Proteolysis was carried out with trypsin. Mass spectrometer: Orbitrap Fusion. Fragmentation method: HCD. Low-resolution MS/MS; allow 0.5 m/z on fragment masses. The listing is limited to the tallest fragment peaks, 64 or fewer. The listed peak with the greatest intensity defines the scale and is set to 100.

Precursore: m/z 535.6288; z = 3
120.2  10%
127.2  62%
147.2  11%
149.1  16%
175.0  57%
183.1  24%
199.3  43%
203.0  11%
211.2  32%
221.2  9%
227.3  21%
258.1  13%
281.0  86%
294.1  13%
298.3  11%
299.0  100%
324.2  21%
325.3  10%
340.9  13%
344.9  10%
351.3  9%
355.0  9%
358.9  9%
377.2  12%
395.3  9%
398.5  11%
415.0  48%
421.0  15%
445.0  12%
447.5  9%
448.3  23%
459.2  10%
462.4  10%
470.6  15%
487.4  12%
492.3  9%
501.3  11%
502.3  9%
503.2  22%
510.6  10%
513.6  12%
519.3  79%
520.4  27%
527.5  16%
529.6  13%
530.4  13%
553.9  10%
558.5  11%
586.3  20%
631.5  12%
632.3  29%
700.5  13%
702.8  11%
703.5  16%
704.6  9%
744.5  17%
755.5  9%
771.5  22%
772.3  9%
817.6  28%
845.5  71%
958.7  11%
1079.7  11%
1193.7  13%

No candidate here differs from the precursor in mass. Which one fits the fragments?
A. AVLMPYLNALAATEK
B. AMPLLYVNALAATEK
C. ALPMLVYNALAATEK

Candidate B: AMPLLYVNALAATEK. For the b and y ions, the match counts are 8 for A, 10 for B and 8 for C.

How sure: high
What each peak is:
147.2  y1
377.2  y3
448.3  y4
519.3  y5
632.3  y6
703.5  y7
817.6  y8
1079.7  y10
203.0  b2
487.4  b9^2
501.3  y5-H2O
175.0  a2
520.4  y5 isotope
704.6  y7 isotope